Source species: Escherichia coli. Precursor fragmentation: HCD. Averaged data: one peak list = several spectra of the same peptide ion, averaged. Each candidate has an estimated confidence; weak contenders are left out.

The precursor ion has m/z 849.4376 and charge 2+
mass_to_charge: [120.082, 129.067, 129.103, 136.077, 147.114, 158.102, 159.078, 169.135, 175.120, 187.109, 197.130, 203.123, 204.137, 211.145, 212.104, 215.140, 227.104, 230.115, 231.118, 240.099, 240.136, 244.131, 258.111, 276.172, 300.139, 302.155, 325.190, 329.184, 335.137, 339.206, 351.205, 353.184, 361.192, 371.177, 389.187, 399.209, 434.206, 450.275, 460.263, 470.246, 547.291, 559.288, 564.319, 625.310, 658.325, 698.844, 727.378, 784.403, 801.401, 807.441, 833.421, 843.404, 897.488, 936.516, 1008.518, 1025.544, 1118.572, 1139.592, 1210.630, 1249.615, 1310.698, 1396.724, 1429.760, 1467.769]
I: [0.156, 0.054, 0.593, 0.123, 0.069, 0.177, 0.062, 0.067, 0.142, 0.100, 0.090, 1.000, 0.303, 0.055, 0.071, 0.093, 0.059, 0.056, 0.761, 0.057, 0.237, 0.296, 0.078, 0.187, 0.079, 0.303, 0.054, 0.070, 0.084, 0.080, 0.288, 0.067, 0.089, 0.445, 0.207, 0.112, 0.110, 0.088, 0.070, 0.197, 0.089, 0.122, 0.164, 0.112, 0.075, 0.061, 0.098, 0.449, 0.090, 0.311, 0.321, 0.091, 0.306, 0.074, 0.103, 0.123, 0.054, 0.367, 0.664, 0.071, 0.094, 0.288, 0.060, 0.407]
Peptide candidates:
#1 MVASVANQLGYNVFKG (99%)
PTMs: none
Elemental formula: C76H120N20O22S
Cleavages seen: 13 of 15
Explained peaks:
a2: 203.12
b2: 231.12
y11: 1210.63
y7: 784.40
b4-H2O: 371.18
y14: 1467.77
y10: 1139.59
y8: 897.49
b3: 302.16
y2: 204.14
y3: 351.21
y13: 1396.72
b4: 389.19
b5-H2O: 470.25
int FK: 276.17
y5: 564.32
imm. F: 120.08
imm. Y: 136.08
y9: 1025.54
b6: 559.29
int GYNV: 434.21
y9-NH3: 1008.52
y2-NH3: 187.11
y6: 727.38
b8: 801.40
y5-NH3: 547.29
a4: 361.19
y4: 450.28
int GYN: 335.14
int ASVA: 329.18
int AS: 159.08